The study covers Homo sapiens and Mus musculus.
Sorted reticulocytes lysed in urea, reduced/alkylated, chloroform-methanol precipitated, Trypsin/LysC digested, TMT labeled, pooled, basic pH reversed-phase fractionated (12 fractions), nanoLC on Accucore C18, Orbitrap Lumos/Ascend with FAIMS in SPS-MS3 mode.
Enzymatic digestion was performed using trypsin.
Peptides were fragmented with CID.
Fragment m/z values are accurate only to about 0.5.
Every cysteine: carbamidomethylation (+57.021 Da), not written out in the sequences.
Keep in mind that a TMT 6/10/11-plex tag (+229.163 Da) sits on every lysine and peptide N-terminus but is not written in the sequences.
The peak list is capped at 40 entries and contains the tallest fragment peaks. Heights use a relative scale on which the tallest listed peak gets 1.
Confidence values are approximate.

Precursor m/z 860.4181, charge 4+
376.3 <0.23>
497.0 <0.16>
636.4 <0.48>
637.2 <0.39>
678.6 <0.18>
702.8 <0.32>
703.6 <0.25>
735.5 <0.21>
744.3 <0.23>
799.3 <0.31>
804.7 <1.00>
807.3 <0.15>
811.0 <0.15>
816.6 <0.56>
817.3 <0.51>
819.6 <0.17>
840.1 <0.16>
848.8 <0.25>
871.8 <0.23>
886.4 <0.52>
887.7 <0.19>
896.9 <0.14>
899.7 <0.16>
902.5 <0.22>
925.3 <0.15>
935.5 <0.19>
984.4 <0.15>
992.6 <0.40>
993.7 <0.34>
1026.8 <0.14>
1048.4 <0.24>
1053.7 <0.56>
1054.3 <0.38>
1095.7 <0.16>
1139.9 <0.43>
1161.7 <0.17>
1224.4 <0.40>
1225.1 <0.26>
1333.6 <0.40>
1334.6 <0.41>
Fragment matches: -
Sequence: no reliable match